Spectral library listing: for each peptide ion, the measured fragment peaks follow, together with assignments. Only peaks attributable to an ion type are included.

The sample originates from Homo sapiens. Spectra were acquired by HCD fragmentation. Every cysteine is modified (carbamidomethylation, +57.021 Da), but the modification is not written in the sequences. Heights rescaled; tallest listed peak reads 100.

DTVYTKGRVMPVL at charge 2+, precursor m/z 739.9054
1347.714/3 [b(12)] 1262.731/12 [y(11)] 1163.662/94 [y(10)] 1151.589/70 [b(10)] 1145.646/5 [y(10)-H2O]
1134.555/4 [b(10)-NH3] 1133.575/3 [b(10)-H2O] 1123.594/18 [a(10)] 1020.549/9 [b(9)] 1000.597/100 [y(9)]
992.560/8 [a(9)] 982.585/3 [y(9)-H2O] 921.478/7 [b(8)] 899.550/52 [y(8)] 771.454/64 [y(7)]
730.900/14 [precursor-H2O++] 714.434/4 [y(6)] 682.393/10 [y(12)++] 674.359/24 [b(12)++] 673.383/9 [y(12)-H2O++]
665.851/4 [b(12)-NH3++] 665.354/4 [b(12)-H2O++] 631.870/15 [y(11)++] 624.825/21 [b(11)++] 622.860/3 [y(11)-H2O++]
615.818/4 [b(11)-H2O++] 582.334/28 [y(10)++] 580.259/5 [b(5)] 576.297/15 [b(10)++] 573.331/3 [y(10)-H2O++]
567.297/5 [b(10)-H2O++] 562.245/3 [b(5)-H2O] 510.779/8 [b(9)++] 500.804/7 [y(9)++] 479.214/9 [b(4)]
461.242/10 [b(8)++] 459.263/8 [y(4)] 451.217/3 [a(4)] 450.279/3 [y(8)++] 364.187/4 [int. TVY]
328.223/53 [y(3)] 328.172/3 [int. VMP] 316.150/40 [b(3)] 298.140/86 [b(3)-H2O] 288.155/4 [a(3)]
265.118/7 [int. YT] 263.139/4 [int. VY] 237.124/4 [int. YT-CO] 235.144/7 [int. VY-CO] 231.171/6 [y(2)]
230.150/7 [int. TK] 217.082/50 [b(2)] 201.122/4 [int. TV] 199.072/19 [b(2)-H2O] 197.129/43 [int. PV]
189.087/19 [a(2)] 173.129/4 [int. TV-CO] 169.134/29 [int. PV-CO] 136.076/18 [immonium Y] 132.100/5 [y(1)]
Est. probability: 99%

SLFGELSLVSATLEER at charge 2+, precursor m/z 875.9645
1550.800/15 [y(14)] 1403.734/48 [y(13)] 1385.725/4 [y(13)-H2O] 1346.719/12 [y(12)] 1328.705/3 [y(12)-H2O]
1217.672/54 [y(11)] 1199.663/4 [y(11)-H2O] 1104.587/100 [b(11)] 1086.574/10 [b(11)-H2O] 1017.555/46 [y(9)]
999.545/3 [y(9)-H2O] 904.471/76 [y(8)] 886.465/5 [y(8)-H2O] 805.403/73 [y(7)] 787.395/5 [y(7)-H2O]
718.371/17 [y(6)] 716.358/7 [b(7)-H2O] 647.337/13 [b(6)] 630.308/4 [y(5)-NH3] 629.324/9 [b(6)-H2O]
619.347/3 [a(6)] 546.288/7 [y(4)] 534.256/12 [b(5)] 516.244/15 [b(5)-H2O] 506.260/8 [a(5)]
447.223/10 [int. LFGE] 433.203/3 [y(3)] 416.176/2 [y(3)-NH3] 405.213/5 [b(4)] 387.205/8 [b(4)-H2O]
377.220/3 [a(4)] 373.207/3 [int. SATL] 348.191/6 [b(3)] 334.139/32 [int. FGE] 330.180/8 [b(3)-H2O]
318.180/2 [int. LFG] 314.207/2 [int. LSL] 304.161/19 [y(2)] 300.155/7 [int. GEL] 296.196/4 [int. LSL-H2O]
261.159/2 [int. LF] 258.145/3 [int. VSA] 243.134/7 [int. EL] 233.165/3 [int. LF-CO] 225.124/2 [int. EL-H2O]
215.138/3 [int. TL] 205.097/16 [int. FG] 201.123/25 [b(2)] 187.071/7 [int. GE] 175.119/16 [y(1)]
173.128/33 [a(2)] 159.076/3 [int. SA] 120.081/24 [immonium F]
Est. probability: 99%

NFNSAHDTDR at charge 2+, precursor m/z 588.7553
1062.458/4 [y(9)] 915.393/100 [y(8)] 898.367/20 [y(8)-NH3] 897.382/8 [y(8)-H2O] 801.350/70 [y(7)]
784.331/4 [y(7)-NH3] 783.337/4 [y(7)-H2O] 714.318/39 [y(6)] 643.280/61 [y(5)] 626.257/5 [y(5)-NH3]
580.242/15 [precursor-NH3++] 531.735/19 [y(9)++] 523.222/6 [y(9)-NH3++] 506.222/40 [y(4)] 469.168/4 [int. HDTD]
463.194/10 [b(4)] 458.200/19 [y(8)++] 449.688/8 [y(8)-NH3++] 449.194/4 [y(8)-H2O++] 445.182/4 [b(4)-H2O]
410.180/3 [int. NSAH] 401.178/8 [y(7)++] 392.172/4 [y(7)-H2O++] 391.194/39 [y(3)] 376.163/10 [b(3)]
359.136/11 [b(3)-NH3] 357.663/6 [y(6)++] 322.144/21 [y(5)++] 290.147/6 [y(2)] 273.120/4 [y(2)-NH3]
262.119/38 [b(2)] 253.093/3 [int. HD] 245.092/10 [b(2)-NH3] 234.124/97 [a(2)] 217.084/2 [int. DT]
202.083/7 [int. NS] 175.119/53 [y(1)] 158.093/4 [y(1)-NH3] 120.081/49 [immonium F] 112.087/4 [immonium R-NH3]
110.072/28 [immonium H]
Est. probability: 99%